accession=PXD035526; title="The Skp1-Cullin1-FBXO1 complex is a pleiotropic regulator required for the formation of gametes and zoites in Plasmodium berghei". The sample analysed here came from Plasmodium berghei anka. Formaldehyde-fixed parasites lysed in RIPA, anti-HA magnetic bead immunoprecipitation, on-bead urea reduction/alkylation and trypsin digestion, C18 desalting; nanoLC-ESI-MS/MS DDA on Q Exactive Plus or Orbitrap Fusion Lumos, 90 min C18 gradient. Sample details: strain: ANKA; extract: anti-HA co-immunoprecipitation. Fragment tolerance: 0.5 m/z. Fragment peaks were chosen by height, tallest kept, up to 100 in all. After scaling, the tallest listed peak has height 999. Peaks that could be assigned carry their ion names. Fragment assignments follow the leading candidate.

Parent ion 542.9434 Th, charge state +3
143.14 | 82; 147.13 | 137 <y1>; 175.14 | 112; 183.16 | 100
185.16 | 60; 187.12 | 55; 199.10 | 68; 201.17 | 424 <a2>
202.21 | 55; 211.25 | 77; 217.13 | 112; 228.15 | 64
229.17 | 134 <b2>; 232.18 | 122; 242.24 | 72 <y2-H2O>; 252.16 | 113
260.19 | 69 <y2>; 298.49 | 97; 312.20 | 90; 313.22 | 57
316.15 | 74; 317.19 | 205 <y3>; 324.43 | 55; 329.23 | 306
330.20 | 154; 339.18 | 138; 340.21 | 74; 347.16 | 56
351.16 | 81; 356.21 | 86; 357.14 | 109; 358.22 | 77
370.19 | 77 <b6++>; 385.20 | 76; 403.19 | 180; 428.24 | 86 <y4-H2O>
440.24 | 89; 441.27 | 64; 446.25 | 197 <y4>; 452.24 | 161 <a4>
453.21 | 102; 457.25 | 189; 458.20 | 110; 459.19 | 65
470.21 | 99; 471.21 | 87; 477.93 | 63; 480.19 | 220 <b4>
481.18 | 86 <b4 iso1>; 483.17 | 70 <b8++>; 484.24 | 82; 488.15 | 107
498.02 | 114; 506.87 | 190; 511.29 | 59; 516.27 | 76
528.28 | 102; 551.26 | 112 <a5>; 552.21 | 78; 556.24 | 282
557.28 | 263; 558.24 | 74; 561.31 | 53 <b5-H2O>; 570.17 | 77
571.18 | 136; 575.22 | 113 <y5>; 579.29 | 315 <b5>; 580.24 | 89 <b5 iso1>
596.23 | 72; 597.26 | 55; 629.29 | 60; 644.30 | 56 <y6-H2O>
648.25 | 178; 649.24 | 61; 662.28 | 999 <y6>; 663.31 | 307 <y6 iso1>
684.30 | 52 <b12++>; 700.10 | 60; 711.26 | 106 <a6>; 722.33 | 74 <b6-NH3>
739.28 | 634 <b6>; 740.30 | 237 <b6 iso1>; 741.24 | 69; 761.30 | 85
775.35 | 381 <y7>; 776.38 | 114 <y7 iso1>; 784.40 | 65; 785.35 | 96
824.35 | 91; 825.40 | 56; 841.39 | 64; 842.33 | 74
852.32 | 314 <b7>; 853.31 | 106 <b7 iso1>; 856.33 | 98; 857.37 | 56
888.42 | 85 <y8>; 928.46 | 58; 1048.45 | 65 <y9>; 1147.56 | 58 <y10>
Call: DLNHVC(cam)IISEEGIK
Reliability: high, 99%
Not ruled out: n/a
Theoretical neutral mass: 1625.8083 Da
Precursor mass error: +0.0 ppm